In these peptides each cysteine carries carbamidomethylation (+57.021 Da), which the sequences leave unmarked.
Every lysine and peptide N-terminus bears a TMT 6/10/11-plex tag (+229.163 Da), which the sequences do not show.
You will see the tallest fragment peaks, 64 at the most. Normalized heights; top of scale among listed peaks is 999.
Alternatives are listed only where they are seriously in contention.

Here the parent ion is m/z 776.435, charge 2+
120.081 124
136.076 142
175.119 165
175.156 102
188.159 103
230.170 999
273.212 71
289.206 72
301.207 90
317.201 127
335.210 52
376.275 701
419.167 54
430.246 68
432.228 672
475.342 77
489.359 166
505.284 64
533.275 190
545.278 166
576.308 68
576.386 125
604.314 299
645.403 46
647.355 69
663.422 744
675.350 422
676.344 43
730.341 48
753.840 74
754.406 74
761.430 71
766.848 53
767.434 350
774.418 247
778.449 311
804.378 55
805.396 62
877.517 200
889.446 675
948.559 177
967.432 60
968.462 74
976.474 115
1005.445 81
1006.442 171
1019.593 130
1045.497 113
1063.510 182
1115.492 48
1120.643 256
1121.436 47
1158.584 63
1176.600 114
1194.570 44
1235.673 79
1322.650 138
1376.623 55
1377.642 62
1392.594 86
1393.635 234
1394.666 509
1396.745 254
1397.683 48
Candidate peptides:
1. SDTAAVDSSIK | 0.99
Modified residues: only the fixed ones
Elemental formula: C60[13C]8H116N14[15N]2O24
Share of listed intensity explained: 67%
Bonds covered: 10 of 10
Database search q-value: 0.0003
Protein: Protein zwilch (ZWILCH, A0A8V0YY18)
Location: 330-340
Organism: Gallus gallus
Order not fixed by the main ion series: none
Assigned peaks:
y1	376.275
y2	489.359
y3	576.386
y4	663.422
y5	778.449
y6	877.517
y7	948.559
y8	1019.593
y9	1120.643
y10	1235.673
b1	317.201
b2	432.228
b3	533.275
b4	604.314
b5	675.350
b6	774.418
b7	889.446
b8	976.474
b9	1063.510
b10	1176.600
b9-H2O	1045.497
b10-H2O	1158.584
a1	289.206
a3	505.284
a5	647.355
prec-H2O^2	767.434
whole tag	230.170

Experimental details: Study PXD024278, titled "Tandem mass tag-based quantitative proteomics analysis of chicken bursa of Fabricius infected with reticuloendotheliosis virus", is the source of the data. The sample comes from Gallus gallus. Digestion of the proteins employed trypsin. MS instrument: Q Exactive Plus | fragmentation: HCD.